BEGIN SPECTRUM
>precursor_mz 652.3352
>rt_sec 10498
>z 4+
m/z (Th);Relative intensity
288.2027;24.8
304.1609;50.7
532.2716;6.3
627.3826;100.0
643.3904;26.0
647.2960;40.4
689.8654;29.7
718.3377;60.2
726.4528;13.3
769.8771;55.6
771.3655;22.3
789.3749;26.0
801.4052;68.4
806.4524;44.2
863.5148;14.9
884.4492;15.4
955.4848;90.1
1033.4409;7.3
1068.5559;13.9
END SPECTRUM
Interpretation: GELERGELAIC[Carbamidomethyl]GGSQWHVPLEIR (prob. 0.90)
Molecular formula: C113H180N34O35S
Precursor mass error: +1.8 ppm
Backbone bonds with an ion: 9 of 22
Precursor neutral mass: 2605.312 Da
Order taken from the database: G1-E7, G12-W16, P19-E21, I22-R23
Peaks accounted for:
mz,ion
288.2027,y2
627.3826,y5
689.8654,y12++
726.4528,y6
769.8771,y13++
771.3655,b7
863.5148,y7
884.4492,b8
955.4848,b9
1068.5559,b10

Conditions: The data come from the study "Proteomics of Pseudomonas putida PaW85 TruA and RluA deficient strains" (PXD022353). Taxonomy: Pseudomonas putida KT2440. Conditions of this sample: strain: PaW85 (KT2440 isogenic); material: whole cells; genotype: wild type; medium: M9 glucose + casamino acids; time: mid-log phase. The digesting enzyme was trypsin. Instrument | LTQ Orbitrap XL.